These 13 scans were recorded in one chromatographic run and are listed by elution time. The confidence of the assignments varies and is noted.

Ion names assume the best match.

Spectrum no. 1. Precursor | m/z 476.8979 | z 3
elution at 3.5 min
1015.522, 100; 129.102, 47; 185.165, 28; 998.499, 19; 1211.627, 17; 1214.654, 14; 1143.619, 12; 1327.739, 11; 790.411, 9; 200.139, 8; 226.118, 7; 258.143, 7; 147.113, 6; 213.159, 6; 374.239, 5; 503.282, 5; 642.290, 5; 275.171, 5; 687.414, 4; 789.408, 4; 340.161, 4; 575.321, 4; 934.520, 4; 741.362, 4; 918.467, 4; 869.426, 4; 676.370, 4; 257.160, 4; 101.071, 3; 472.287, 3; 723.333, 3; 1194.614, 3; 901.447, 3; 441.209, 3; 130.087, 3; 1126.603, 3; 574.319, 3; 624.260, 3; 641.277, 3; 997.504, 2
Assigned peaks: y4 (472.287); y10 (1211.627); y10-NH3 (1194.614)
Possible peptides:
* GC[+57.0215]GYRPEHSIPR, possible, 60%

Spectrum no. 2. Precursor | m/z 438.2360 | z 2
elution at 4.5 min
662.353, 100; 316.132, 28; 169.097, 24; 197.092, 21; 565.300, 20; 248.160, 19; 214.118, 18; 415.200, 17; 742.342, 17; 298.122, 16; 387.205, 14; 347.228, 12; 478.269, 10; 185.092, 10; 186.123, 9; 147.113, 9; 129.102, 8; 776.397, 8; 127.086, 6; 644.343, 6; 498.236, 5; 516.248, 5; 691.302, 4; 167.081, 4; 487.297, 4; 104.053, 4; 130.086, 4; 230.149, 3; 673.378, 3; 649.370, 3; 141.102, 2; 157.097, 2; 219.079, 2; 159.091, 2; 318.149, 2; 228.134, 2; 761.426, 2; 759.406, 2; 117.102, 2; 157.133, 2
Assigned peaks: y1 +K (147.113); y2 +T (248.160); y3 +V (347.228); y4 +M (478.269); y5 +S (565.300); y6 +P (662.353); y7 +N (776.397); b2 +VN (214.118); y1-H2O (129.102); y1-NH3 (130.086); y2-H2O (230.149); y6-H2O (644.343); b2-NH3 (197.092); a2 (186.123); internal PS-CO (157.097); internal PS-H2O (167.081); internal PS (185.092); internal SM (219.079); internal PSM-H2O (298.122); internal PSM (316.132); internal SMV (318.149); internal PSMV (415.200); internal PSMVT (516.248); immonium M (104.053)
Possible peptides:
* VNPSMVTK, confident, 99%

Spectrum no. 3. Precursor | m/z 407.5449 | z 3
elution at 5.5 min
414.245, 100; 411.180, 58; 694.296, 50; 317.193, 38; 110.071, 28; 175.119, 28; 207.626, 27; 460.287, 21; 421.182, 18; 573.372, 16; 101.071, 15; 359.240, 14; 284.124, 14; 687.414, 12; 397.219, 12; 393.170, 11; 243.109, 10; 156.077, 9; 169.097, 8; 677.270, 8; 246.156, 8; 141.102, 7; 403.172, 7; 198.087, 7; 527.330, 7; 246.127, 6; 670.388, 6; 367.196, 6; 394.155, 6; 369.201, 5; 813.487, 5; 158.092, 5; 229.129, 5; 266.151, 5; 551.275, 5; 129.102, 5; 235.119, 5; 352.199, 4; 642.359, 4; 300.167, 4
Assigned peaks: y1 +R (175.119); y2 +A (246.156); y3 +A (317.193); y4 +P (414.245); y4(2+) (207.626); y5 +I (527.330); y6 +D (642.359); b3 +C[+57.0215]IH (411.180); b6 +PAD (694.296); y1-NH3 (158.092); y2-NH3 (229.129); y3-NH3 (300.167); y4-NH3 (397.219); b3-H2O (393.170); a2 (246.127); internal PA-CO (141.102); internal PA (169.097); internal HP (235.119); internal PAD (284.124); internal HPAD (421.182); immonium H (110.071)
Possible peptides:
* C[+57.0215]IHPADIPAAR, confident, 99%

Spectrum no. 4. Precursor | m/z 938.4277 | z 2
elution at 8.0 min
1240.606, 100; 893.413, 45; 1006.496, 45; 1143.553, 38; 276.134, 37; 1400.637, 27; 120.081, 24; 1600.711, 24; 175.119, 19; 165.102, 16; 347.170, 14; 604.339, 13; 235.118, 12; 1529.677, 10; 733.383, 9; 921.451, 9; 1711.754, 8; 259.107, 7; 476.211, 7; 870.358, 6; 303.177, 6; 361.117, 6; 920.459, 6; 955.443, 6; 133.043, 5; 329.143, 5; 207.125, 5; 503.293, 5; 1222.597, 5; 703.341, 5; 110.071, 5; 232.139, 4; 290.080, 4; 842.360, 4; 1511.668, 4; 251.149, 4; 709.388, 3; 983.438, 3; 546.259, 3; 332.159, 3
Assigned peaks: y1 +R (175.119); y2 +G (232.139); y3 +A (303.177); y5 +SL (503.293); y6 +T (604.339); y7 +E (733.383); y8 +C[+57.0215] (893.413); y9 +L (1006.496); y10 +H (1143.553); y11 +P (1240.606); y12 +C[+57.0215] (1400.637); y13 +E (1529.677); y14 +A (1600.711); b2 +FQ (276.134); b3 +A (347.170); b4 +E (476.211); b7 +C[+57.0215]PH (870.358); b8 +L (983.438); y11-H2O (1222.597); y13-H2O (1511.668); y15-NH3 (1711.754); b2-NH3 (259.107); b15-H2O(2+) (842.360); a8 (955.443); internal PH-CO (207.125); internal PH (235.118); internal HL (251.149); internal EC[+57.0215] (290.080); internal QAE (329.143); internal AEC[+57.0215] (361.117); immonium H (110.071); immonium F (120.081); immonium C(cam) (133.043)
Possible peptides:
* FQAEC[+57.0215]PHLC[+57.0215]ETSLAGR, confident, 99%

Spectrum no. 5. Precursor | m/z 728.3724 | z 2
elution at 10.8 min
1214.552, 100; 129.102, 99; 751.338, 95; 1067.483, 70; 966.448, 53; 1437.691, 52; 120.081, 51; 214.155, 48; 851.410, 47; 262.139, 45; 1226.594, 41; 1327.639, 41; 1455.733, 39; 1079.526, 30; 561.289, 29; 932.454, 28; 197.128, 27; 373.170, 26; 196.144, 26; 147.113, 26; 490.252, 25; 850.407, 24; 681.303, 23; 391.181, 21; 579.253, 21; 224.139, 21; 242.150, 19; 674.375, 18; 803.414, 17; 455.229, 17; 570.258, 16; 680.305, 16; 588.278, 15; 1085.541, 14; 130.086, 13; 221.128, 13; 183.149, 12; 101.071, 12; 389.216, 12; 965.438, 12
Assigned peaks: y1 +K (147.113); y2 +D (262.139); y3 +E (391.181); y4 +V (490.252); y5 +A (561.289); y6 +L (674.375); y7 +E (803.414); y8 +E (932.454); y9 +F (1079.526); y10 +F (1226.594); y11 +T (1327.639); y1-H2O (129.102); y1-NH3 (130.086); y3-H2O (373.170); p (1455.733); immonium F (120.081)
Possible peptides:
* KTFFEELAVEDK, confident, 99%

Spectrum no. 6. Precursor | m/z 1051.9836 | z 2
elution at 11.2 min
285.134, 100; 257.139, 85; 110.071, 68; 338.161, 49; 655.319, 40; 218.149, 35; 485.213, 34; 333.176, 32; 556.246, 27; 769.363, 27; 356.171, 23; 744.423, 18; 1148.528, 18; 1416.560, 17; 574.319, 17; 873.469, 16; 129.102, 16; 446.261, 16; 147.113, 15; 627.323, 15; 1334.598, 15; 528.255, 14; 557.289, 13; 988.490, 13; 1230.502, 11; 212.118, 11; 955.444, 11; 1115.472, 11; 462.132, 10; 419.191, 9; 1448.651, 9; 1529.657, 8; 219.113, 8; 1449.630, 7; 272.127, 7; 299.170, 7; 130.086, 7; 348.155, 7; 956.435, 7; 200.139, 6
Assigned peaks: y1 +K (147.113); y2 +A (218.149); y3 +D (333.176); y4 +I (446.261); y5 +Q (574.319); y7 +GL (744.423); y8 +E (873.469); y9 +D (988.490); y10 +C[+57.0215] (1148.528); y11 +W (1334.598); y12 +N (1448.651); b2 +HF (285.134); b3 +A (356.171); b4 +E (485.213); b5 +A (556.246); b6 +V (655.319); b7 +N (769.363); b8 +W (955.444); b9 +C[+57.0215] (1115.472); b10 +D (1230.502); b12 +EG (1416.560); b13 +L (1529.657); y1-H2O (129.102); y1-NH3 (130.086); y2-H2O (200.139); y5-NH3 (557.289); b3-H2O (338.161); a2 (257.139); a5 (528.255); a6 (627.323); internal FA (219.113); internal GLQ (299.170); internal FAE (348.155); internal FAEA (419.191); internal C[+57.0215]DEG (462.132); immonium H (110.071)
Possible peptides:
* HFAEAVNWC[+57.0215]DEGLQIDAK, confident, 99%

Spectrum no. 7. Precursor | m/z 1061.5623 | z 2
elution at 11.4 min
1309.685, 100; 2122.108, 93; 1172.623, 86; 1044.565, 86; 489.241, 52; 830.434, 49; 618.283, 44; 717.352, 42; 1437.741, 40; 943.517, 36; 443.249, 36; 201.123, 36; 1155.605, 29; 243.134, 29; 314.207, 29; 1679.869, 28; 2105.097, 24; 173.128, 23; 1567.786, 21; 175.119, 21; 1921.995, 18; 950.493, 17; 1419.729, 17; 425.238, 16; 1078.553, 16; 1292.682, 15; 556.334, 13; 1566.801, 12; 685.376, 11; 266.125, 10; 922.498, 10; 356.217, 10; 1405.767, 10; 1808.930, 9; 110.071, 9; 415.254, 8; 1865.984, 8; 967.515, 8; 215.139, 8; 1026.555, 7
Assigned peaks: y1 +R (175.119); y4 +GQE (489.241); y5 +E (618.283); y6 +V (717.352); y7 +L (830.434); y8 +L (943.517); y9 +T (1044.565); y10 +Q (1172.623); y11 +H (1309.685); y12 +Q (1437.741); y14 +LE (1679.869); y16 +LE (1921.995); b2 +SL (201.123); b3 +L (314.207); b4 +E (443.249); b5 +L (556.334); b6 +E (685.376); b8 +QH (950.493); b9 +Q (1078.553); b11 +TL (1292.682); b12 +L (1405.767); y9-H2O (1026.555); y10-NH3 (1155.605); y12-H2O (1419.729); b4-H2O (425.238); a2 (173.128); a4 (415.254); a8 (922.498); p (2122.108); internal TL (215.139); internal LE (243.134); internal QH (266.125); internal LLE (356.217); immonium H (110.071)
Possible peptides:
* SLLELEQHQTLLVEGQER, confident, 99%

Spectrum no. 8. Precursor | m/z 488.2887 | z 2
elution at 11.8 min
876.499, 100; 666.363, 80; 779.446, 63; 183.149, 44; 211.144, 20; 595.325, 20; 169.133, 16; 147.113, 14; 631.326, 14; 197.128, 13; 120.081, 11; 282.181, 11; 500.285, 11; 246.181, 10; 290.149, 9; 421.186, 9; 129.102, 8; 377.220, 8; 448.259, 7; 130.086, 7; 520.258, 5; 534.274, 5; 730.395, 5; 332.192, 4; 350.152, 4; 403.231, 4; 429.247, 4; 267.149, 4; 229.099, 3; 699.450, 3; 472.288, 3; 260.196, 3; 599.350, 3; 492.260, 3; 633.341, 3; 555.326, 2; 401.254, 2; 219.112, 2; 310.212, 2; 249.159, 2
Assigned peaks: y1 +K (147.113); y2 +V (246.181); y3 +M (377.220); y4 +A (448.259); y5 +F (595.325); y6 +A (666.363); y7 +L (779.446); y8 +P (876.499); b2 +VP (197.128); b3 +L (310.212); b6 +AFA (599.350); b7 +M (730.395); y1-H2O (129.102); y1-NH3 (130.086); a2 (169.133); internal PL-CO (183.149); internal PL (211.144); internal AF (219.112); internal PLA (282.181); internal AFA (290.149); internal FAM (350.152); internal LAFA (403.231); internal PLAF (429.247); internal PLAFA (500.285); internal PLAFAM (631.326); immonium F (120.081)
Possible peptides:
* VPLAFAMVK, confident, 99%

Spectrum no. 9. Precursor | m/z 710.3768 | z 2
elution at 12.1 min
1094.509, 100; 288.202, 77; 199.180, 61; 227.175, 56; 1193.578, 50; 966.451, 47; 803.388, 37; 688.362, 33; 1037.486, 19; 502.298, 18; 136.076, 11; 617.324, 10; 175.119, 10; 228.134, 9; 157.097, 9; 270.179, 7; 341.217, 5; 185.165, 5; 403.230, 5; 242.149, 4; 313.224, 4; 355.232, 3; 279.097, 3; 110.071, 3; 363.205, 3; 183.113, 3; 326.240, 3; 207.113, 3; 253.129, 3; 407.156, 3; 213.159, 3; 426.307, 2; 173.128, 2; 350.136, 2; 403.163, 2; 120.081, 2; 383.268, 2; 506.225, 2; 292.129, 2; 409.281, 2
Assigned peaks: y1 +R (175.119); y2 +I (288.202); y3 +D (403.230); y4 +V (502.298); y5 +D (617.324); y6 +A (688.362); y7 +D (803.388); y8 +Y (966.451); y9 +A (1037.486); y10 +G (1094.509); y11 +V (1193.578); b2 +LL (227.175); b3 +V (326.240); b4 +G (383.268); a2 (199.180); internal VG (157.097); internal LV-CO (185.165); internal LV (213.159); internal VGA (228.134); internal LVG (270.179); internal YD (279.097); internal GAY (292.129); internal LVGA (341.217); internal AYD (350.136); internal GAYD (407.156); immonium Y (136.076)
Possible peptides:
* LLVGAYDADVDIR, confident, 99%

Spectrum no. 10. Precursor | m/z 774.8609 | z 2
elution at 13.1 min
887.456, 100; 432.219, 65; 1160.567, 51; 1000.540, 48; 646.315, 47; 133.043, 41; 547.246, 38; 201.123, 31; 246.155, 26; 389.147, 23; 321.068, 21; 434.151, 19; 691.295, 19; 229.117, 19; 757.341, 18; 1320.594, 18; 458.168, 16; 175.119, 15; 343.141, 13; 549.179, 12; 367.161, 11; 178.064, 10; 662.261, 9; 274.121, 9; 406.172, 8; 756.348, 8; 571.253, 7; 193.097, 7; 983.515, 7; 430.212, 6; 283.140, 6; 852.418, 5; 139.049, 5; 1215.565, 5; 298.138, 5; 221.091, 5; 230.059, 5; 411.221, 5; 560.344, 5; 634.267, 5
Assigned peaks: y1 +R (175.119); y2 +A (246.155); y4 +GE (432.219); y5 +D (547.246); y6 +V (646.315); y8 +LQ (887.456); y9 +L (1000.540); y10 +C[+57.0215] (1160.567); y11 +C[+57.0215] (1320.594); b2 +DL (229.117); b3 +C[+57.0215] (389.147); b4 +C[+57.0215] (549.179); b5 +L (662.261); y9-NH3 (983.515); b6-H2O (757.341); a2 (201.123); a5 (634.267); internal LC[+57.0215] (274.121); internal C[+57.0215]C[+57.0215] (321.068); internal LC[+57.0215]C[+57.0215] (434.151); immonium C(cam) (133.043)
Possible peptides:
* DLC[+57.0215]C[+57.0215]LLQVDGEAR, confident, 99%

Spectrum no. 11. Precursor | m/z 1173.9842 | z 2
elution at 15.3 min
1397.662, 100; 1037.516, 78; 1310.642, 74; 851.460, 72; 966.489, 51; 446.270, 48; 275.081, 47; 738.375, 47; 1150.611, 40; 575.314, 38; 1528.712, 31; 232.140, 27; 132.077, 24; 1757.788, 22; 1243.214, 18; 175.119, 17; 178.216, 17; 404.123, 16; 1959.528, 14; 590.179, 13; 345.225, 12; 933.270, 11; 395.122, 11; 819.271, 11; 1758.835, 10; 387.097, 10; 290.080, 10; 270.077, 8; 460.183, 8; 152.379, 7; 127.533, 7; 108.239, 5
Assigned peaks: y1 +R (175.119); y2 +G (232.140); y3 +L (345.225); y4 +T (446.270); y5 +E (575.314); y6 +Y (738.375); y7 +L (851.460); y8 +D (966.489); y9 +A (1037.516); y10 +L (1150.611); y11 +C[+57.0215] (1310.642); y12 +S (1397.662); y13 +M (1528.712); y15 +DN (1757.788); b2 +NC[+57.0215] (275.081); b3 +E (404.123); b3-NH3 (387.097); b8-NH3 (933.270); internal C[+57.0215]E (290.080); internal C[+57.0215]LAD (460.183)
Possible peptides:
* NC[+57.0215]EGEDNMSC[+57.0215]LADLYETLGR, confident, 99%

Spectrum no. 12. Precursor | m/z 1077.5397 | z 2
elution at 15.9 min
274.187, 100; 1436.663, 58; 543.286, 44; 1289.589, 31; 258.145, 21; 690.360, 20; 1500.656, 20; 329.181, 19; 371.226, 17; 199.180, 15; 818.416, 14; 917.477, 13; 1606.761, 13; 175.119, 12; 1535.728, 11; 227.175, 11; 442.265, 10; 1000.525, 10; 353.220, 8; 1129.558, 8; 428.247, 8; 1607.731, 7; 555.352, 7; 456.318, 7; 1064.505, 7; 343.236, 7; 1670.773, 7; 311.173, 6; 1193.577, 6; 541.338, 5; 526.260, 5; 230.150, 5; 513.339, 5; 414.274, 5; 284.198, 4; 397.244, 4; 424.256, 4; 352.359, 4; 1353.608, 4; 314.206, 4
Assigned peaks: y1 +R (175.119); y2 +V (274.187); y5 +PGD (543.286); y6 +F (690.360); y7 +Q (818.416); y8 +V (917.477); y9 +M[+15.9949] (1064.505); y10 +E (1193.577); y11 +C[+57.0215] (1353.608); y12 +F (1500.656); y14 +AV (1670.773); b2 +LL (227.175); b3 +S (314.206); b4 +G (371.226); b6 +IA (555.352); y5-NH3 (526.260); y9-CH4SO (1000.525); y10-CH4SO (1129.558); y11-CH4SO (1289.589); y12-CH4SO (1436.663); y13-CH4SO (1535.728); y14-CH4SO (1606.761); b4-H2O (353.220); a2 (199.180); a4 (343.236); internal LSG (258.145); internal IAV (284.198); internal SGIA (329.181)
Possible peptides:
* LLSGIAVFC[+57.0215]EM[+15.9949]VQFPGDVR, confident, 99%

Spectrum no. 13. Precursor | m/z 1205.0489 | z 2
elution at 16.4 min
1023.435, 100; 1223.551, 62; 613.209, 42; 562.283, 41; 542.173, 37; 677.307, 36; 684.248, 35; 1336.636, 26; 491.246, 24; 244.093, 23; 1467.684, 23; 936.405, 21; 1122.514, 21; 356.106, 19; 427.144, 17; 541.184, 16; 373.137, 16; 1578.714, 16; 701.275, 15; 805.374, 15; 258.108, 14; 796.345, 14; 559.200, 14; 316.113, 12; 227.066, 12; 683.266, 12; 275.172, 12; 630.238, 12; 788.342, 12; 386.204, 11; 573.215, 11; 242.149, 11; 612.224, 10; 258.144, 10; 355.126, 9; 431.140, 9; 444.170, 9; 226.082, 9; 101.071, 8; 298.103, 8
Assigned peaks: y2 +QK (275.172); y4 +SE (491.246); y5 +A (562.283); y6 +D (677.307); y7 +Q (805.374); y8 +M (936.405); y9 +S (1023.435); y10 +V (1122.514); y11 +T (1223.551); y12 +I (1336.636); y13 +M (1467.684); b2 +QD (244.093); b3 +E (373.137); b4 +A (444.170); b5 +D (559.200); b6 +A (630.238); b7 +A (701.275); y2-NH3 (258.144); y3-H2O (386.204); y7-NH3 (788.342); y14-NH3 (1578.714); b2-H2O (226.082); b2-NH3 (227.066); b3-H2O (355.126); b3-NH3 (356.106); b4-NH3 (427.144); b5-H2O (541.184); b5-NH3 (542.173); b6-H2O (612.224); b6-NH3 (613.209); b7-H2O (683.266); b7-NH3 (684.248); b8-H2O (796.345); a1 (101.071); internal LQ (242.149); internal EQ (258.108); internal DEA-H2O (298.103); internal DEA (316.113); internal DEAD (431.140)
Possible peptides:
* QDEADAALQMITVSMQDASEQK, confident, 99%

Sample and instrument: Proteins were cut into peptides with trypsin. The instrument in this experiment was Orbitrap Fusion Lumos.